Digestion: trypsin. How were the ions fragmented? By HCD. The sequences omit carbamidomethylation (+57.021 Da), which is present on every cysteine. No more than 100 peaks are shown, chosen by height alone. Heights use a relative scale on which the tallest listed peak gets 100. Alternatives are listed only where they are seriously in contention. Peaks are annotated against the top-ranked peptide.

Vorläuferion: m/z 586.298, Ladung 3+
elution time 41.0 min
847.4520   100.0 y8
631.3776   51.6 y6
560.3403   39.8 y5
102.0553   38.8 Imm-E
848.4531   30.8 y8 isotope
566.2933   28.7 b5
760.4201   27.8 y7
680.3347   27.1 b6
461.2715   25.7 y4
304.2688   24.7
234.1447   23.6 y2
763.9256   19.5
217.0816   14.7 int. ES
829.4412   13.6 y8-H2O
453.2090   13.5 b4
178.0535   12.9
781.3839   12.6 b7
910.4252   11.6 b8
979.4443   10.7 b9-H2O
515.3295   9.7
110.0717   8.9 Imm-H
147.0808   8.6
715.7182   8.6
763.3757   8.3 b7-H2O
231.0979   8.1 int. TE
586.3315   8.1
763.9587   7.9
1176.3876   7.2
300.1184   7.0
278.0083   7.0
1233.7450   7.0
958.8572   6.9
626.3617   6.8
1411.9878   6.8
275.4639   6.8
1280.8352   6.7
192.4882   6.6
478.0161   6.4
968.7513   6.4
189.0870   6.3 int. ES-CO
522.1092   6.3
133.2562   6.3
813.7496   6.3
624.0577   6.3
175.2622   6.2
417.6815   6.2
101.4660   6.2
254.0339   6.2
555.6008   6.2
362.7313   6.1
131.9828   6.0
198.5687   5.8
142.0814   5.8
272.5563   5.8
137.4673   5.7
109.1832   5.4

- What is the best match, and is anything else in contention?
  {"SDHLINTESEAVNLSK": "99%"}

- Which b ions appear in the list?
  b4, b5, b6, b7 and b8.

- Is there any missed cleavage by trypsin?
  It has none.